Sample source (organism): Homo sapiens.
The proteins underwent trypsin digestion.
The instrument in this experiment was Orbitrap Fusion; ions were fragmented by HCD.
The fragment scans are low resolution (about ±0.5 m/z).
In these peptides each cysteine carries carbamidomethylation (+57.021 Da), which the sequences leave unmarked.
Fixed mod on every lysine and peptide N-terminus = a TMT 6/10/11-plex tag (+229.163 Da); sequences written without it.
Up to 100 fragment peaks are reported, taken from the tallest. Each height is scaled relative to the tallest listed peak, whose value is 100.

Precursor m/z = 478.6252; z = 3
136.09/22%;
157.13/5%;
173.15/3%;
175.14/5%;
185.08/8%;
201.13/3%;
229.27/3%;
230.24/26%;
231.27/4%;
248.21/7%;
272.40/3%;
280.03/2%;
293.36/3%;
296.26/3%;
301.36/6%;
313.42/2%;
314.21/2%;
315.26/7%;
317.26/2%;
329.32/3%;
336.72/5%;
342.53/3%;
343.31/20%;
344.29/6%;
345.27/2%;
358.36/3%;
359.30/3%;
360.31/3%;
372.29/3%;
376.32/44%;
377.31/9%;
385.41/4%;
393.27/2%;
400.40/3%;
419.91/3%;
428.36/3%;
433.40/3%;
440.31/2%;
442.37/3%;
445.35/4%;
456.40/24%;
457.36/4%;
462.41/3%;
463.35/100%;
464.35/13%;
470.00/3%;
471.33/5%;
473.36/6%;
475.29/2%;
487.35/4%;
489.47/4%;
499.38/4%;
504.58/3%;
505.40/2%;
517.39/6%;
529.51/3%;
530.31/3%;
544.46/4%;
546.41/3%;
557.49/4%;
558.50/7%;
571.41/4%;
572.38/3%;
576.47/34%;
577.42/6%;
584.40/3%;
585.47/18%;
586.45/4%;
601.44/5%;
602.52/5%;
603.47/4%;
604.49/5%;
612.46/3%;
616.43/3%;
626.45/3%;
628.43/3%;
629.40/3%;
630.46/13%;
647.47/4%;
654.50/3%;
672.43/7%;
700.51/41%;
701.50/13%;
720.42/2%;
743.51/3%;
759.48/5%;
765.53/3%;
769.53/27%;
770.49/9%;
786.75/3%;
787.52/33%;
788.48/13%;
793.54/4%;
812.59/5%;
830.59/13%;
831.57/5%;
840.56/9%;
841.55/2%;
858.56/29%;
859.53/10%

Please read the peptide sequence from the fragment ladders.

The 3+ precursor ion, m/z 478.6252, has neutral mass 1432.854 Da.

y ions: C-terminus first, starting mass water plus a proton (19.018):
y1 376.32: +357.30 = K(+229.16)
y2 463.35: +87.03 = S
y3 576.47: +113.12 = L/I
y4 647.47: +71.00 = A
Delta (MH+ - last y): 786.39 = an unread stretch

b-ion series, N-terminus onward, starting at 1.007 (a proton):
b1 343.31: +342.30 = L/I with the terminal +229.16
b2 456.40: +113.09 = L/I
b3 585.47: +129.07 = E
b4 700.51: +115.04 = D
b5 787.52: +87.01 = S
b6 858.56: +71.04 = A
Last b -> MH+ - H2O (whole peptide): 557.29 = an unread stretch

The matched peptide reads LLEDSALSK and has a calculated mass of 1432.854 Da. The mass differences alone cannot distinguish L from I.

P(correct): 0.99
Assigned peaks: y2 = 463.35; y1 = 376.32; b4 = 700.51; y3 = 576.47; b5 = 787.52; b6 = 858.56; b5-H2O = 769.53; b2 = 456.40; b1 = 343.31; b3 = 585.47; y2 13C = 464.35; a6 = 830.59; b4 13C = 701.50; y4-NH3 = 630.46; b5 13C = 788.48; b6 13C = 859.53; y1 13C = 377.31; b5-H2O 13C = 770.49; b6-H2O = 840.56; y3-H2O = 558.50; y3 13C = 577.42; b3 13C = 586.45; b2 13C = 457.36; y4 = 647.47; a3 = 557.49; b6-H2O 13C = 841.55